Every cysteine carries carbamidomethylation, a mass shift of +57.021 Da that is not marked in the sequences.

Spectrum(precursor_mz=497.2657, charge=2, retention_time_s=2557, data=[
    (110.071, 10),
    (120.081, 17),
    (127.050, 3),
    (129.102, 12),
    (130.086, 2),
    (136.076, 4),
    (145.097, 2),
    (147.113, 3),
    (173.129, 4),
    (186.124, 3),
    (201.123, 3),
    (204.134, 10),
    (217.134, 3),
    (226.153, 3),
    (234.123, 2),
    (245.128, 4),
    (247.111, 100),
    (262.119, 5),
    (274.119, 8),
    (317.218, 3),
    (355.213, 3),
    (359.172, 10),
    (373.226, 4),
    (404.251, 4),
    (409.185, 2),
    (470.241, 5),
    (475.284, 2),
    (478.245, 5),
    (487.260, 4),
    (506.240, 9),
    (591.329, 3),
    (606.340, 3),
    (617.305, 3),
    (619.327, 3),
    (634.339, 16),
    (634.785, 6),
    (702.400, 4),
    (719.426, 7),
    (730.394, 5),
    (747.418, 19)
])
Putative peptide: KPFNFLPM
Reliability: secure, 98%
Chemical formula: C49H72N10O10S; Calculated mass: 992.5154 Da; Precursor mass error: +1.5 ppm; Intensity explained: 71%; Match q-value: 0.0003; Protein: Pericentriolar material 1 protein (PCM1, Q15154); Residues: 139-146; Organism: Homo sapiens; Measured neutral mass: 992.517 Da; Termini: one end was not made by the enzyme
Identified fragments:
* 120.081 = immonium F
* 217.134 = int(PF-CO)
* 226.153 = b2
* 234.123 = int(FN-CO)
* 245.128 = int(PF)
* 247.111 = y2
* 262.119 = int(FN)
* 355.213 = b3-H2O
* 359.172 = int(PFN)
* 373.226 = b3
* 409.185 = int(FNF)
* 470.241 = b4-NH3
* 487.260 = b4
* 506.240 = int(PFNF)
* 606.340 = a5
* 617.305 = b5-NH3
* 619.327 = int(PFNFL)
* 634.339 = b5
* 719.426 = a6
* 730.394 = b6-NH3
* 747.418 = b6

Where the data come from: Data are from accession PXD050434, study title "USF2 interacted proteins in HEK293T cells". Origin (species): Homo sapiens. Recorded for this sample: strain: HEK293T; material: cells; genotype: overexpression of GFP-USF2; treatment: GFP-Trap pull-down (bait GFP-USF2); extract: GFP-Trap eluate. Protein digestion was performed with trypsin. Peptides were fragmented with HCD and the spectra were recorded on Orbitrap Exploris 240.